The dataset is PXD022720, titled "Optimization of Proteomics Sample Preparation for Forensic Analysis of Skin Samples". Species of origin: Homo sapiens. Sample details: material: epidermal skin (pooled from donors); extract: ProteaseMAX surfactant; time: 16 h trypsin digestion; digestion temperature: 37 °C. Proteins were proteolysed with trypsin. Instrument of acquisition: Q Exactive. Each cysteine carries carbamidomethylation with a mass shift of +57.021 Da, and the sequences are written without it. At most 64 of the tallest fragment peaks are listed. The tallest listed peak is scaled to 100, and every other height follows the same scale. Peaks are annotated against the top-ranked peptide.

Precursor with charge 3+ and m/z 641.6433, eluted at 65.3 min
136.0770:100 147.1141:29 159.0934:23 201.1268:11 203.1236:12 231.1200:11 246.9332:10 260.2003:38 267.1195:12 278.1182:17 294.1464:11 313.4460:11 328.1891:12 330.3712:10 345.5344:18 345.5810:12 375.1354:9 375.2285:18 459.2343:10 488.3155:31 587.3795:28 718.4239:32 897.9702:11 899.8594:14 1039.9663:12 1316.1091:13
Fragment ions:
y1 +K 147.1141
y2 +L 260.2003
y3 +D 375.2285
y4 +L 488.3155
y5 +V 587.3795
y6 +M 718.4239
b2 +YN 278.1182
internal MV-CO 203.1236
internal MV 231.1200
internal VLD 328.1891
internal MVLD 459.2343
Imm-Y 136.0770
Peptide candidates:
1. YNSGTYNNQYMVLDLK (very likely, 90%)
Chemical formula: C85H127N21O28S; Calculated mass: 1921.8880 Da; Mass error: +10.4 ppm; Cleavages seen: 7 of 15; Source protein: Phospholipase B-like 1 (PLBD1, Q6P4A8); Location: 346-361; Precursor neutral mass: 1921.908 Da; Stretches of unproven order: Y1-N2, S3-Y10